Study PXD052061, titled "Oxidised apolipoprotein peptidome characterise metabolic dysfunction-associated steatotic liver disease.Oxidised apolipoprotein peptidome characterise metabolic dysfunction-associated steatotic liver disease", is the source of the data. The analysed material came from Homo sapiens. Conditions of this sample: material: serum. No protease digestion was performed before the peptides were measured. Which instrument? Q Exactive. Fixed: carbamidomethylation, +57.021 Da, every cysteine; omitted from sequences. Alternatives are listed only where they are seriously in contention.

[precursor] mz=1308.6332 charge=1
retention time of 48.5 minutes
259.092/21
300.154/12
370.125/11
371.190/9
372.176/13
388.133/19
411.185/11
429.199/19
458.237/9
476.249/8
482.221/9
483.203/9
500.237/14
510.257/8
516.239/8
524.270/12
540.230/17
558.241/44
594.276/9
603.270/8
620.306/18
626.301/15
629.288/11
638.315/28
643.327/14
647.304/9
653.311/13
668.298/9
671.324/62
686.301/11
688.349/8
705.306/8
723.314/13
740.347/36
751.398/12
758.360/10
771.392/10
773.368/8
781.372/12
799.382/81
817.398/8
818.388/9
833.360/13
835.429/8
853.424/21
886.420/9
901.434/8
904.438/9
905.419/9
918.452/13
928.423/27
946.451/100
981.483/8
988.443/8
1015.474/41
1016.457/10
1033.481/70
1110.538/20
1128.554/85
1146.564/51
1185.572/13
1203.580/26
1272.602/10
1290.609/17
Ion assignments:
- 510.26: y5
- 638.32: y6
- 751.40: y7
- 300.15: b3
- 429.20: b4
- 558.24: b5
- 671.32: b6
- 799.38: b7
- 946.45: b8
- 1033.48: b9
- 1146.56: b10
- 1203.58: b11
- 620.31: y6-H2O
- 653.31: b6-H2O
- 781.37: b7-H2O
- 1015.47: b9-H2O
- 1016.46: b9-NH3
- 1128.55: b10-H2O
- 1185.57: b11-H2O
- 643.33: a6
- 771.39: a7
- 918.45: a8
- 1290.61: parent-H2O
- 259.09: int(EE)
- 370.13: int(EEE-H2O)
- 371.19: int(ELQ)
- 372.18: int(LEE)
- 388.13: int(EEE)
- 476.25: int(LQFS)
- 500.24: int(EELQ)
Possible sequences: {"GLEEELQFSLGS": "secure"}
Mods: none | Precursor mass error: +1.1 ppm | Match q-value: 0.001